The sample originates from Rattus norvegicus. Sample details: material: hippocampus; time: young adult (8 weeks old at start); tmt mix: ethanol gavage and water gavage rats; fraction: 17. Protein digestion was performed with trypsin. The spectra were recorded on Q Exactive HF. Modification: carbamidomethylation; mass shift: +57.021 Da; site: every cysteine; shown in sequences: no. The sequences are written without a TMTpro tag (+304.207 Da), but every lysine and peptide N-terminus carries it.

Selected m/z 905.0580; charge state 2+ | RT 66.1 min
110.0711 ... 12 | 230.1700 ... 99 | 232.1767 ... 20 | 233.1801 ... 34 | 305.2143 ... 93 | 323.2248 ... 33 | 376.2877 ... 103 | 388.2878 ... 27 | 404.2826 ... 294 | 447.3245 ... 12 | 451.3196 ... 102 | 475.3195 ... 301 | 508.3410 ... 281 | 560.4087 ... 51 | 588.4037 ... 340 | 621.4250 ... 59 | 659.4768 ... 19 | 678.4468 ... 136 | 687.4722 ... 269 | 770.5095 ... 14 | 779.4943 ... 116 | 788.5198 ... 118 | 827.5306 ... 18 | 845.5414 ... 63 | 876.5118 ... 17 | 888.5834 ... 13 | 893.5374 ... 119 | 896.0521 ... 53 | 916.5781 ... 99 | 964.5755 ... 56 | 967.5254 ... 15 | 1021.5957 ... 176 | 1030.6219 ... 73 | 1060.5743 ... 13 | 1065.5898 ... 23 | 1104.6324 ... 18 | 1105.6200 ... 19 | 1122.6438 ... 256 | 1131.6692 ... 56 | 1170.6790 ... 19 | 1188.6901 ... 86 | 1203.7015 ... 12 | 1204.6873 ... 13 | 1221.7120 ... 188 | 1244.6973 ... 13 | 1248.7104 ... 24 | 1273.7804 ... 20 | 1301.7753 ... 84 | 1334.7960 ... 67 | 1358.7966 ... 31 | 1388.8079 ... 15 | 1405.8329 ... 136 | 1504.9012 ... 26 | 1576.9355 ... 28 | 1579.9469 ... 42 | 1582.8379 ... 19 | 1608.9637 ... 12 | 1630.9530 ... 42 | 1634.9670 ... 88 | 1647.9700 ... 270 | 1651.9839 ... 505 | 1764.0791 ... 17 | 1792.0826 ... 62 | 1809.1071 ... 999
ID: VAIVTGANTGIGK
ID confidence: secure, 99%
Molecular formula: C68[13C]14H143N17[15N]4O23 | Calculated mass: 1808.1017 Da | Precursor error: -0.1 ppm | Intensity explained: 78% | Backbone bonds with an ion: 12 of 12 | Source protein: NADP-retinol dehydrogenase (Rdh11, Q6TUD3) | Protein positions: 86-98 | Precursor neutral mass: 1808.101 Da | Stretches of unproven order: none
Peak identities: 305.2143 = tag ion; 376.2877 = a1+; 404.2826 = b1+; 447.3245 = a2+; 451.3196 = y1+; 475.3195 = b2+; 508.3410 = y2+; 560.4087 = a3+; 588.4037 = b3+; 621.4250 = y3+; 659.4768 = a4+; 678.4468 = y4+; 687.4722 = b4+; 770.5095 = b5-H2O+; 779.4943 = y5+; 788.5198 = b5+; 827.5306 = b6-H2O+; 845.5414 = b6+; 876.5118 = y6-NH3+; 888.5834 = a7+; 893.5374 = y6+; 896.0521 = parent-H2O++; 916.5781 = b7+; 964.5755 = y7+; 1021.5957 = y8+; 1030.6219 = b8+; 1104.6324 = y9-H2O+; 1105.6200 = y9-NH3+; 1122.6438 = y9+; 1131.6692 = b9+; 1170.6790 = b10-H2O+; 1188.6901 = b10+; 1203.7015 = y10-H2O+; 1204.6873 = y10-NH3+; 1221.7120 = y10+; 1273.7804 = a11+; 1301.7753 = b11+; 1334.7960 = y11+; 1358.7966 = b12+; 1388.8079 = y12-NH3+; 1405.8329 = y12+; 1809.1071 = parent+